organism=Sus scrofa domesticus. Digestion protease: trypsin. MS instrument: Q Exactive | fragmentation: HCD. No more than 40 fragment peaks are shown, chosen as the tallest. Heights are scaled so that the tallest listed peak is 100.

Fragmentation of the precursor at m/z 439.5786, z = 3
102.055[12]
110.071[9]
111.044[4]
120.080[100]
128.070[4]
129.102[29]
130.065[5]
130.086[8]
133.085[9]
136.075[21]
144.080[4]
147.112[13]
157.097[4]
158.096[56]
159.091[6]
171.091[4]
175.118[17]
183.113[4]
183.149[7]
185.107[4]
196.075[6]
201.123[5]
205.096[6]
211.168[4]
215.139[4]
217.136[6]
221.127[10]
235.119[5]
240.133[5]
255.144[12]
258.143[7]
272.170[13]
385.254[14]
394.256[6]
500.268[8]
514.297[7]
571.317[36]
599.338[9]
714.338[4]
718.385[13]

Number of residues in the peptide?
11 amino acid residues.

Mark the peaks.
[(102.055, "imm. E"), (120.080, "imm. F"), (175.118, "y1"), (205.096, "internal FG"), (240.133, "b2-H2O"), (255.144, "y2-NH3"), (258.143, "b2"), (272.170, "y2"), (385.254, "y3"), (500.268, "b4"), (514.297, "y4"), (571.317, "y5"), (599.338, "b5"), (718.385, "y6")]

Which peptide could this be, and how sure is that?
KEELVFGELPR
ID confidence: 99%

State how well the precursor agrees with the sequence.
theoretical_mz=439.5785; error=+0.3 ppm.

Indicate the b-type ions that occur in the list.
b2, b4 and b5.

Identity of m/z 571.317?
Ion: y5. m/z: 571.317. Corresponds to the last 5 residues (GELPR), charge 1+.

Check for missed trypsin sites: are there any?
Cleavage was missed after K1, for a total of 1.